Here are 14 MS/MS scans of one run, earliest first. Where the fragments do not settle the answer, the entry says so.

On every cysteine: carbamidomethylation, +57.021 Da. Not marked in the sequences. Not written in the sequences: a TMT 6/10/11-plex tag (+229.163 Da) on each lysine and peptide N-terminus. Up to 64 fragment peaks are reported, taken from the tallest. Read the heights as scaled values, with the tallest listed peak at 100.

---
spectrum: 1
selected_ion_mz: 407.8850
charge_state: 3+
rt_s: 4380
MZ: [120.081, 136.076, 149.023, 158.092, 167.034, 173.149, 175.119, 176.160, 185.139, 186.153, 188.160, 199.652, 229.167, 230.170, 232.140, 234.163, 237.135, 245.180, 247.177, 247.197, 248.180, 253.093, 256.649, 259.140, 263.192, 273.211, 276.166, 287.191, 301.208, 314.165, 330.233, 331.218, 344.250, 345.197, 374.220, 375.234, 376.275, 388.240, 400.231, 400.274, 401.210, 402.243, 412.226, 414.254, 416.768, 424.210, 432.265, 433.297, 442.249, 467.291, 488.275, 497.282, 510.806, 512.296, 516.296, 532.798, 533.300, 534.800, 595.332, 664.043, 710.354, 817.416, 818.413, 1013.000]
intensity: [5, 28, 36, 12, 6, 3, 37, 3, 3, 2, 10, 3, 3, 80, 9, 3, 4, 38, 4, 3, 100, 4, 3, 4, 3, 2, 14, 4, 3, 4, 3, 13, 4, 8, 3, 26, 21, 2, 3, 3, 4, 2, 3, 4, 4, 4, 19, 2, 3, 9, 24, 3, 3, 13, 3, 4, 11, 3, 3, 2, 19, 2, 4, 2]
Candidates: {"TTYDHVTR": 0.99}
Mods: only the fixed ones | Explained intensity: 42% | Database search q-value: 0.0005
Peak annotations:
y(1) 175.119
y(2) 276.166
y(3) 375.234
y(4) 512.296
y(4)(2+) 256.649
y(5)(2+) 314.165
b(1) 331.218
b(2) 432.265
b(3) 595.332
b(4) 710.354
b(5)(2+) 424.210
y(1)-NH3 158.092
y(2)-NH3 259.140
b(2)-H2O 414.254
Imm-Y 136.076
intact tag 230.170

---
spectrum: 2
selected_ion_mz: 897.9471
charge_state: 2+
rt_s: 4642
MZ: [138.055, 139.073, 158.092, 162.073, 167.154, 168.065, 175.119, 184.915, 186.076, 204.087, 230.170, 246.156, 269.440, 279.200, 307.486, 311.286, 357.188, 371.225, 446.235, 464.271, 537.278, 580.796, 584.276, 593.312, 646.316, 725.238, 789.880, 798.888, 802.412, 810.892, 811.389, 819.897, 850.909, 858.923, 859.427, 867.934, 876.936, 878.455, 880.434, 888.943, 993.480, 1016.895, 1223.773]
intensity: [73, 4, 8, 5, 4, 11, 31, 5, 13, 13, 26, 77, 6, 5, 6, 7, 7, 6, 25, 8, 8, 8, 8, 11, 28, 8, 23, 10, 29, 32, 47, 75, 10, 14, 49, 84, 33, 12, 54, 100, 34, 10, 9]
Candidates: {"YAEERDRAEAEAR": 0.99}
Mods: only the fixed ones | Explained intensity: 47% | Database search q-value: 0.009
Peak annotations:
y(1) 175.119
y(2) 246.156
y(4) 446.235
y(6) 646.316
y(7) 802.412
y(9)(2+) 537.278
b(2) 464.271
b(3) 593.312
b(5) 878.455
b(6) 993.480
b(12)(2+) 810.892
y(1)-NH3 158.092
y(3)-H2O 357.188
prec-H2O(2+) 888.943
intact tag 230.170
b(12)(2+)+i 811.389

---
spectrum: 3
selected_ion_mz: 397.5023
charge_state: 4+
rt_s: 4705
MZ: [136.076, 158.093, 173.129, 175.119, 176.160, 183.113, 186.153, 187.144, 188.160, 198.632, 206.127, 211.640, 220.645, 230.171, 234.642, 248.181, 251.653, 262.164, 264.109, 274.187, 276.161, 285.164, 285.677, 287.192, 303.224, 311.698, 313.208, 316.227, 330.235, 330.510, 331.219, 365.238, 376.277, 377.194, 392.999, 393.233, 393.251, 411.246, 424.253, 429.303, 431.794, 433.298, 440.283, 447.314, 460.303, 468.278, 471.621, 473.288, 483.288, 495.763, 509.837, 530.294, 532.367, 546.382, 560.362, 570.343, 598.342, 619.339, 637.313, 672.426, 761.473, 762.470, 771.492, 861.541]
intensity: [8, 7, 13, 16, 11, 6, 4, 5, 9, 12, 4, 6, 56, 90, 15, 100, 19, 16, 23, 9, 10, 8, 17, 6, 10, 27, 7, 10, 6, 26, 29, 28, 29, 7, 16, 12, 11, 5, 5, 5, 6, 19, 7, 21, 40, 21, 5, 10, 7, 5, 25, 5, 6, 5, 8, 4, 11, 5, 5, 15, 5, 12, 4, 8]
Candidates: {"THTREKK": 0.50, "other": 0.50}
Peak annotations:
y(1) 376.277
y(3)(2+) 431.794
y(4)(2+) 509.837
y(5)(2+) 560.362
b(1) 331.219
b(2) 468.278
b(2)(2+) 234.642
b(3)(2+) 285.164
b(3)-H2O(2+) 276.161
a(1) 303.224
a(2) 440.283
prec-H2O(4+) 392.999
prec-NH3(4+) 393.251
intact tag 230.171

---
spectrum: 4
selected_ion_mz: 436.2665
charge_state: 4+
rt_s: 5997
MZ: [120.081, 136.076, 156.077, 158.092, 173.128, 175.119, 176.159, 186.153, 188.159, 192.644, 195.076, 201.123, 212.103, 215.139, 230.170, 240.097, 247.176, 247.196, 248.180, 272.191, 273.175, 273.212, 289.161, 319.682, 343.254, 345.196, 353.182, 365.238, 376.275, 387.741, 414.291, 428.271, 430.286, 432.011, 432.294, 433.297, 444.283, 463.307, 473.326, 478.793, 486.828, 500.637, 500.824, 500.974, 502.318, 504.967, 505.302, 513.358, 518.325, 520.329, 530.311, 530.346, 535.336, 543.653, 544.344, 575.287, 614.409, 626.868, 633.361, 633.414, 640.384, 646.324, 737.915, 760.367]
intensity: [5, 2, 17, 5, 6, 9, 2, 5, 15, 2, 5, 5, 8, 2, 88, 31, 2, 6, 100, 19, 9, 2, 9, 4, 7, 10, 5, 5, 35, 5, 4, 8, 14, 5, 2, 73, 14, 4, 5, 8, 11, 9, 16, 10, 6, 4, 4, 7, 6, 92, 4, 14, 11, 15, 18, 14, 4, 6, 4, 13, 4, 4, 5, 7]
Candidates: unidentified

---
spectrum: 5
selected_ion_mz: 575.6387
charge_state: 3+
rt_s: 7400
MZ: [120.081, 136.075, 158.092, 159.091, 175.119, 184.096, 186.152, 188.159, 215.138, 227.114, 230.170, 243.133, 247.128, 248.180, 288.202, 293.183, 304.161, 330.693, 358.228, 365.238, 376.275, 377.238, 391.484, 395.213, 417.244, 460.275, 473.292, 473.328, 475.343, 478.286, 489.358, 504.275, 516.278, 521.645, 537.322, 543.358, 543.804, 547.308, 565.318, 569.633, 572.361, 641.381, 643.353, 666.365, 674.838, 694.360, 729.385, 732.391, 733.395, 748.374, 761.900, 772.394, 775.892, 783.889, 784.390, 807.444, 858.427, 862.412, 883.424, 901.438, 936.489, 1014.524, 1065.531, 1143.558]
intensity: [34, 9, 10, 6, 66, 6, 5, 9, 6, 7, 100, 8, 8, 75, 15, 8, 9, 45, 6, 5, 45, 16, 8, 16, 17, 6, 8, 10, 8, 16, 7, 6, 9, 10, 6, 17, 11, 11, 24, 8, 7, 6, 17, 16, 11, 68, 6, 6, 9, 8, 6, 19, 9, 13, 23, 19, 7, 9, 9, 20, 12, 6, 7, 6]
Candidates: {"FTSELEESRLER": 0.99}
Mods: only the fixed ones | Explained intensity: 61% | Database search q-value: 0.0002
Peak annotations:
y(1) 175.119
y(2) 304.161
y(3) 417.244
y(5)(2+) 330.693
y(6)(2+) 395.213
y(8)(2+) 516.278
y(11)(2+) 674.838
b(1) 377.238
b(2) 478.286
b(3) 565.318
b(4) 694.360
b(5) 807.444
b(6) 936.489
b(7) 1065.531
b(11)(2+) 775.892
y(1)-NH3 158.092
y(5)-NH3 643.353
y(6)-NH3 772.394
y(7)-NH3 901.438
y(8)-NH3 1014.524
y(9)-NH3 1143.558
b(2)-H2O 460.275
b(3)-H2O 547.308
a(3) 537.322
a(4) 666.365
prec-H2O(3+) 569.633
int EL-CO 215.138
int EL 243.133
Imm-F 120.081
intact tag 230.170

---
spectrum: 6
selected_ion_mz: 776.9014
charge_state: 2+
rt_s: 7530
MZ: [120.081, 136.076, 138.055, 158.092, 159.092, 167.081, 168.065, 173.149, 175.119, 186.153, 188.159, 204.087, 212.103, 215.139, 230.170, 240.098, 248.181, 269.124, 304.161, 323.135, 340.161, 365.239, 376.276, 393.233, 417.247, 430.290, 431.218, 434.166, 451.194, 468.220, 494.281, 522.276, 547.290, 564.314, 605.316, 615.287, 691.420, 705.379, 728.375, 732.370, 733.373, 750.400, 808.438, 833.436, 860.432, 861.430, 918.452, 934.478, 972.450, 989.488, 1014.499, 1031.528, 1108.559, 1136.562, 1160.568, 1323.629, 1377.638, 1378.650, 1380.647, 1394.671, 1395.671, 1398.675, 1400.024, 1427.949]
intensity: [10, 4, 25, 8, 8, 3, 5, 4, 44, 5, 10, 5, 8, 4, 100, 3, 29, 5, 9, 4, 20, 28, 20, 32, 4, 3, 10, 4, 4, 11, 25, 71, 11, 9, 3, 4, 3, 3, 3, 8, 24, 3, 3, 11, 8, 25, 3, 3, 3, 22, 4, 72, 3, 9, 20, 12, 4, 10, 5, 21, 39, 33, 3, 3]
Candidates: {"YEPNQQFLER": 0.99}
Mods: only the fixed ones | Explained intensity: 65% | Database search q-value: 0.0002
Peak annotations:
y(1) 175.119
y(2) 304.161
y(3) 417.247
y(4) 564.314
y(7) 934.478
y(8) 1031.528
y(9) 1160.568
b(1) 393.233
b(2) 522.276
b(4) 733.373
b(5) 861.430
b(6) 989.488
b(7) 1136.562
y(1)-NH3 158.092
y(4)-NH3 547.290
y(8)-NH3 1014.499
a(1) 365.239
a(2) 494.281
a(4) 705.379
a(5) 833.436
a(7) 1108.559
int PN 212.103
int PNQ 340.161
int PNQQ 468.220
int PNQQF 615.287
int PNQQFL 728.375
Imm-F 120.081
Imm-Y 136.076
intact tag 230.170

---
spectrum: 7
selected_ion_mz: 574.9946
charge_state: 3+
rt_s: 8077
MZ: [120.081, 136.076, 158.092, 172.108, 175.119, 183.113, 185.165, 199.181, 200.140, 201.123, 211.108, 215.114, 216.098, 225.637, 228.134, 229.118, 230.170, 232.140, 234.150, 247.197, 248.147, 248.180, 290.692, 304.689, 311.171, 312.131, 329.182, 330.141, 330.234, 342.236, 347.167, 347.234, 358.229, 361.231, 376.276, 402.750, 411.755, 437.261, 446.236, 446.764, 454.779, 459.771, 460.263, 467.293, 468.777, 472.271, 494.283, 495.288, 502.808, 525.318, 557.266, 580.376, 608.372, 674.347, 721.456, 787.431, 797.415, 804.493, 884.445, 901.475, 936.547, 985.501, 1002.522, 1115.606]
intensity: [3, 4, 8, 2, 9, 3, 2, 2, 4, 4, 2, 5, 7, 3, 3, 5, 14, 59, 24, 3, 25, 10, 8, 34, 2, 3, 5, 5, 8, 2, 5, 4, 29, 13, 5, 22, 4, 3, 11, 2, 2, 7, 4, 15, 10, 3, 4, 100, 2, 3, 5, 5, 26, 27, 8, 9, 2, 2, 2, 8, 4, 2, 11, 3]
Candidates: {"QHLLTNLVEVDGR": 0.99}
Mods: only the fixed ones | Explained intensity: 85% | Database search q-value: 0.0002
Peak annotations:
y(1) 175.119
y(2) 232.140
y(3) 347.167
y(4) 446.236
y(6) 674.347
y(7) 787.431
y(8) 901.475
y(9) 1002.522
y(10) 1115.606
b(1) 358.229
b(2) 495.288
b(2)(2+) 248.147
b(3) 608.372
b(3)(2+) 304.689
b(4) 721.456
b(4)(2+) 361.231
b(5)(2+) 411.755
b(6) 936.547
b(6)(2+) 468.777
b(7)(2+) 525.318
y(1)-NH3 158.092
y(2)-NH3 215.114
y(3)-NH3 330.141
y(5)-H2O 557.266
y(8)-NH3 884.445
y(9)-NH3 985.501
b(5)-H2O 804.493
b(5)-H2O(2+) 402.750
b(6)-H2O(2+) 459.771
b(6)-NH3(2+) 460.263
a(1) 330.234
a(2) 467.293
a(3) 580.376
int NL-CO 200.140
int VE-CO 201.123
int VE-H2O 211.108
int TN 216.098
int NL 228.134
int VE 229.118
int LTN-H2O 311.171
int LTN 329.182
intact tag 230.170

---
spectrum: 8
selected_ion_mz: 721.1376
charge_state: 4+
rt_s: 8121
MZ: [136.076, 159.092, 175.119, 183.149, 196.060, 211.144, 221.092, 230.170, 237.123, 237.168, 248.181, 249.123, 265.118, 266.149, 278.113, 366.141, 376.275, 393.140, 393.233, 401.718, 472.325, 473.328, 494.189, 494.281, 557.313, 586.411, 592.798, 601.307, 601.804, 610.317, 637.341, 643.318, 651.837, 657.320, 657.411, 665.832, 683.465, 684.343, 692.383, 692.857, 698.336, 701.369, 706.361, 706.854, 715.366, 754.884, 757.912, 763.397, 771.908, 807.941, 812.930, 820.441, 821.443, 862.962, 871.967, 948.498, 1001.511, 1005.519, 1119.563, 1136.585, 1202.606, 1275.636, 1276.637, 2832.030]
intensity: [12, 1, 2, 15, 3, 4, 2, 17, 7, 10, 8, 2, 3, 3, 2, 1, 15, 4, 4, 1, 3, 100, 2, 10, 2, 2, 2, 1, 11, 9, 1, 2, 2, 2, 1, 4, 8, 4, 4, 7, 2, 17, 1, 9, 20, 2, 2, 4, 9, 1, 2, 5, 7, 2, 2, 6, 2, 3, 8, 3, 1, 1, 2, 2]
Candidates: {"YTPTQQGNM(+15.99)QVLVTYGGDPIPK": 0.95}
Mods: oxidation on M9 | Explained intensity: 59% | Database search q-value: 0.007
Peak annotations:
y(1) 376.275
y(2) 473.328
y(2)(2+) 237.168
y(3) 586.411
y(4) 683.465
b(1) 393.233
b(2) 494.281
b(4) 692.383
b(5) 820.441
b(6) 948.498
b(7) 1005.519
b(8) 1119.563
b(9)-CH4SO 1202.606
int PI-CO 183.149
int PI 211.144
int YG 221.092
int TY-CO 237.123
int TY 265.118
int YGG 278.113
int YGGD 393.140
Imm-Y 136.076
intact tag 230.170

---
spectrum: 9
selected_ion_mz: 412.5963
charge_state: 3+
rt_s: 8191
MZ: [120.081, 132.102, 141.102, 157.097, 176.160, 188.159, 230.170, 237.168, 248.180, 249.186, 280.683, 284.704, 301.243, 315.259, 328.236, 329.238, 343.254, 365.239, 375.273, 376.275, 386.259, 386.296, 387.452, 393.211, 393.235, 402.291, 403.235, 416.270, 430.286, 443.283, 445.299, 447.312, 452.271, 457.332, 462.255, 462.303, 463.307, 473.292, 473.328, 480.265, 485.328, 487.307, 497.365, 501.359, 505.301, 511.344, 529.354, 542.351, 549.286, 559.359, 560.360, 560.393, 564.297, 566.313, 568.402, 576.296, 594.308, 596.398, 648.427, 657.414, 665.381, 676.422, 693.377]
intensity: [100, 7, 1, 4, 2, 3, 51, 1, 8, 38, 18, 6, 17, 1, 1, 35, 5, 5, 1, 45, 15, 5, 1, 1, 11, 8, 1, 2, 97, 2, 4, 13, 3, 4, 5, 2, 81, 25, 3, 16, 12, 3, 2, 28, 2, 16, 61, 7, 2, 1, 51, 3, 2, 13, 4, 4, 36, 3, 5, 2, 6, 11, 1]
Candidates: {"VTVFPSK": 0.98}
Mods: only the fixed ones | Explained intensity: 69% | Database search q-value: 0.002
Peak annotations:
y(1) 376.275
y(2) 463.307
y(3) 560.360
y(3)(2+) 280.683
b(1) 329.238
b(2) 430.286
b(3) 529.354
b(4) 676.422
y(2)-H2O 445.299
y(3)-H2O 542.351
b(3)-H2O 511.344
a(1) 301.243
a(2) 402.291
a(3) 501.359
a(4) 648.427
Imm-F 120.081
intact tag 230.170

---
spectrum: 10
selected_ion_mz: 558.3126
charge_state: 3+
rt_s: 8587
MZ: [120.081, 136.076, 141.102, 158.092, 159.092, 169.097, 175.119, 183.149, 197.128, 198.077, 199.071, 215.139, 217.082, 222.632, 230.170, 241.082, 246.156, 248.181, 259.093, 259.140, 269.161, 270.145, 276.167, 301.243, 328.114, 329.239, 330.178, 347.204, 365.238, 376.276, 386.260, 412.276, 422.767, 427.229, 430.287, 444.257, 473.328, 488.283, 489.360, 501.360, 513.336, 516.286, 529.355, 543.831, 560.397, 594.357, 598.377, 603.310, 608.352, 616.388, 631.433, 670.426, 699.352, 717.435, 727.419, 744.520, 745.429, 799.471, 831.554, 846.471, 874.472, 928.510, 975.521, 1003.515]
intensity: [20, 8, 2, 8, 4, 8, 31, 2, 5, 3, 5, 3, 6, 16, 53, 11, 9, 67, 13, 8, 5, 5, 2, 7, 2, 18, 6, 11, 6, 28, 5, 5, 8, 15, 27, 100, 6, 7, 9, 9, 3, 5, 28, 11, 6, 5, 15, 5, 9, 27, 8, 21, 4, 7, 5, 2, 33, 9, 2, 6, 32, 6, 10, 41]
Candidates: {"VTVSEEEILPATR": 0.99}
Mods: only the fixed ones | Explained intensity: 70% | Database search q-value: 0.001
Peak annotations:
y(1) 175.119
y(2) 276.167
y(3) 347.204
y(4) 444.257
y(4)(2+) 222.632
y(6) 670.426
y(7) 799.471
y(8) 928.510
b(1) 329.239
b(2) 430.287
b(3) 529.355
b(4) 616.388
b(5) 745.429
b(6) 874.472
b(7) 1003.515
y(1)-NH3 158.092
y(2)-NH3 259.140
y(3)-NH3 330.178
y(4)-NH3 427.229
b(2)-H2O 412.276
b(4)-H2O 598.377
b(5)-H2O 727.419
a(1) 301.243
a(3) 501.360
a(5) 717.435
a(7) 975.521
int PA-CO 141.102
int PA 169.097
int SE-H2O 199.071
int SE 217.082
int EE-H2O 241.082
int EE 259.093
int PAT 270.145
intact tag 230.170

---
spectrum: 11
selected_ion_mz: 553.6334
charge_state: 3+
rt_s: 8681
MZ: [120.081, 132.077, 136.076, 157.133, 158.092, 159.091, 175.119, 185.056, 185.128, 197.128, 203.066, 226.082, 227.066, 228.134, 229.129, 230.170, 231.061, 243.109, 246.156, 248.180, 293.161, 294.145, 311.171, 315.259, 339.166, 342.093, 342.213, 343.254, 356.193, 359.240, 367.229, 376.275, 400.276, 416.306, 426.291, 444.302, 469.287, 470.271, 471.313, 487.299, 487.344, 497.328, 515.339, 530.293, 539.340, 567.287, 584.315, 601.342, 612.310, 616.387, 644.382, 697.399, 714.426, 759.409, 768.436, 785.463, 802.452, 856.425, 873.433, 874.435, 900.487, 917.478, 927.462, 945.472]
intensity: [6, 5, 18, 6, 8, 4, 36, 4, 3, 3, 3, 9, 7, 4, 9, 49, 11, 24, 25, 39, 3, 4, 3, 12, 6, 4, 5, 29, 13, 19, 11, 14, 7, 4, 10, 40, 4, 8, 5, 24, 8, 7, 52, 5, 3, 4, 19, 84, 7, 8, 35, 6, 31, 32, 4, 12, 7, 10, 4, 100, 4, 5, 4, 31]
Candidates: {"LTAEDDALNQIAR": 0.99}
Mods: only the fixed ones | Explained intensity: 81% | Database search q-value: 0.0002
Peak annotations:
y(1) 175.119
y(2) 246.156
y(3) 359.240
y(4) 487.299
y(5) 601.342
y(6) 714.426
y(7) 785.463
y(8) 900.487
b(1) 343.254
b(2) 444.302
b(3) 515.339
b(4) 644.382
b(5) 759.409
b(6) 874.435
b(7) 945.472
y(1)-NH3 158.092
y(2)-NH3 229.129
y(3)-NH3 342.213
y(4)-H2O 469.287
y(4)-NH3 470.271
y(5)-NH3 584.315
y(6)-NH3 697.399
y(7)-NH3 768.436
b(2)-H2O 426.291
b(3)-H2O 497.328
b(6)-H2O 856.425
b(7)-H2O 927.462
a(1) 315.259
a(2) 416.306
a(3) 487.344
a(4) 616.387
a(7) 917.478
int AL-CO 157.133
int AL 185.128
int DD-CO 203.066
int LN 228.134
int DD 231.061
int NQ 243.109
int LNQ 356.193
intact tag 230.170

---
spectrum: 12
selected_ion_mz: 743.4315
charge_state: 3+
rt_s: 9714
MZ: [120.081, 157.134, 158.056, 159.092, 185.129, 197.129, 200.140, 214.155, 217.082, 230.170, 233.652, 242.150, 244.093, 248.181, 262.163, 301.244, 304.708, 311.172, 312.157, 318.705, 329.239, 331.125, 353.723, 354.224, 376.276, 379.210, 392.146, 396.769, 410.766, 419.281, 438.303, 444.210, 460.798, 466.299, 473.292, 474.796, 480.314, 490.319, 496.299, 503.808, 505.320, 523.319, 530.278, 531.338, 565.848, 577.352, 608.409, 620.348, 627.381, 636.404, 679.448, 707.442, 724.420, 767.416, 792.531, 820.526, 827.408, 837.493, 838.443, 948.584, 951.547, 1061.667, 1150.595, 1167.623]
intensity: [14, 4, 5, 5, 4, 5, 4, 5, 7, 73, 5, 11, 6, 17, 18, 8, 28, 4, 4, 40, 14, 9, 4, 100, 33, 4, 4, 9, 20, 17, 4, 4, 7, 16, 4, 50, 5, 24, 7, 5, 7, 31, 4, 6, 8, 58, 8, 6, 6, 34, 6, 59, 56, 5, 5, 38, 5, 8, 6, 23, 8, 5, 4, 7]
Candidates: {"VHGLALQISENLFSNK": 0.99}
Mods: only the fixed ones | Explained intensity: 83% | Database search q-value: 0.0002
Peak annotations:
y(1) 376.276
y(2) 490.319
y(3) 577.352
y(4) 724.420
y(6) 951.547
y(8) 1167.623
b(1) 329.239
b(2) 466.299
b(2)(2+) 233.652
b(3) 523.319
b(3)(2+) 262.163
b(4) 636.404
b(4)(2+) 318.705
b(5) 707.442
b(5)(2+) 354.224
b(6) 820.526
b(6)(2+) 410.766
b(7) 948.584
b(7)(2+) 474.796
b(8) 1061.667
b(8)(2+) 531.338
y(2)-NH3 473.292
y(8)-NH3 1150.595
b(9)-H2O(2+) 565.848
a(1) 301.244
a(2) 438.303
a(4) 608.409
a(5) 679.448
a(6) 792.531
int LA-CO 157.134
int LA 185.129
int LQ-CO 214.155
int SE 217.082
int LQ 242.150
int EN 244.093
int SEN 331.125
int HGLA 379.210
int ISEN 444.210
Imm-F 120.081
intact tag 230.170

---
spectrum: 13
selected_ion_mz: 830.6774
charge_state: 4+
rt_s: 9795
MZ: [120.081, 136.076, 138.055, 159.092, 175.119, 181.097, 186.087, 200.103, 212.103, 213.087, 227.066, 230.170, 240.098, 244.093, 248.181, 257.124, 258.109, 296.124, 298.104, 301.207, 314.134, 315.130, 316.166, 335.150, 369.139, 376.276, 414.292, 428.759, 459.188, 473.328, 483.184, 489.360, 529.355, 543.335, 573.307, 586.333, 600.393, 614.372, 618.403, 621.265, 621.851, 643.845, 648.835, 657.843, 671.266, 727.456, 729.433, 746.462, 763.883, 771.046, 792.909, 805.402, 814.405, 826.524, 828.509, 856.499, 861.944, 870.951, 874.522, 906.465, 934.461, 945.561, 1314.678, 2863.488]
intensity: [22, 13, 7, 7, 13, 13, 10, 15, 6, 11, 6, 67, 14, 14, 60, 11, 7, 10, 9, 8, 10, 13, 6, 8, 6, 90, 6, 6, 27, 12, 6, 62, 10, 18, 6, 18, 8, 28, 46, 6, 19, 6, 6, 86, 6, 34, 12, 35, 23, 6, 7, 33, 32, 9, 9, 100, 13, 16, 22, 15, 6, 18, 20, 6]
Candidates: {"ALEALEPM(+15.99)YDPDTLAQDANAAQQELK": 0.90}
Mods: oxidation on M8 | Explained intensity: 57% | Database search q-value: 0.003
Peak annotations:
y(1) 376.276
y(2) 489.360
y(3) 618.403
y(4) 746.462
y(5) 874.522
y(6) 945.561
b(1) 301.207
b(2) 414.292
b(3) 543.335
b(4) 614.372
b(5) 727.456
b(6) 856.499
y(3)-H2O 600.393
y(4)-NH3 729.433
y(5)-H2O(2+) 428.759
b(10)-CH4SO 1314.678
a(6) 828.509
int AN 186.087
int AQ 200.103
int DP 213.087
int QE-H2O 240.098
int QD 244.093
int QQ 257.124
int QE 258.109
int PDT-H2O 296.124
int PDT 314.134
int AQD 315.130
Imm-Y 136.076
intact tag 230.170

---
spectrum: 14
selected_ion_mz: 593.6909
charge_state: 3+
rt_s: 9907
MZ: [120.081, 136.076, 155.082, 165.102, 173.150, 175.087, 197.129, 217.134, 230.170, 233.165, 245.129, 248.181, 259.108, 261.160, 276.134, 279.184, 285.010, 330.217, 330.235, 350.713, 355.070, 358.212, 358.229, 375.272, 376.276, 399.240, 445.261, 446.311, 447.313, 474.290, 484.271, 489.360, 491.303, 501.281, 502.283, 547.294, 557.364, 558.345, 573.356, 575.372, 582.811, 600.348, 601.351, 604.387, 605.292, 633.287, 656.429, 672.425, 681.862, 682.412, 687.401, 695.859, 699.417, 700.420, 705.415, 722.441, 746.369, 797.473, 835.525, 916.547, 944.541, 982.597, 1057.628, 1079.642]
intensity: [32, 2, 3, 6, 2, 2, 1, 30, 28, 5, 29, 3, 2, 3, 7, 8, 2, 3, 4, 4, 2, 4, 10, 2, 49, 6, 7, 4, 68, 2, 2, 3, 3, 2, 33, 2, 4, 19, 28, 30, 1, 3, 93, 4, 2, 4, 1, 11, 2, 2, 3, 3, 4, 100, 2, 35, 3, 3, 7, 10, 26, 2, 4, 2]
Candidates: {"QSGVVPFIFQAK": 0.99}
Mods: only the fixed ones | Explained intensity: 88% | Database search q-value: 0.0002
Peak annotations:
y(1) 376.276
y(2) 447.313
y(3) 575.372
y(4) 722.441
y(5) 835.525
y(6) 982.597
y(7) 1079.642
b(1) 358.229
b(2) 445.261
b(3) 502.283
b(4) 601.351
b(5) 700.420
b(6) 797.473
b(7) 944.541
b(8) 1057.628
y(3)-H2O 557.364
y(3)-NH3 558.345
y(4)-NH3 705.415
b(3)-H2O 484.271
b(5)-H2O 682.412
a(1) 330.235
a(3) 474.290
a(4) 573.356
a(5) 672.425
a(7) 916.547
int VP 197.129
int PF-CO 217.134
int FI-CO 233.165
int PF 245.129
int FI 261.160
int FQ 276.134
int PFI 358.212
Imm-F 120.081
intact tag 230.170

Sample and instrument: Species: Homo sapiens. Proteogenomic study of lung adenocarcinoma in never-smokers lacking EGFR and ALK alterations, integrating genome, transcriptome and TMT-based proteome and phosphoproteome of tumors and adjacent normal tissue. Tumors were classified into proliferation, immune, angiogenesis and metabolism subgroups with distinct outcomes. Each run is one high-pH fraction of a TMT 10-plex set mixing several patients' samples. The sample: material: lung tissue; clinical group: never-smoker lung adenocarcinoma without EGFR or ALK alteration; extract: tryptic peptides, high-pH reversed-phase fraction, global proteome; fraction: 1. Digestion protease: trypsin. The instrument in this experiment was Q Exactive; ions were fragmented by HCD.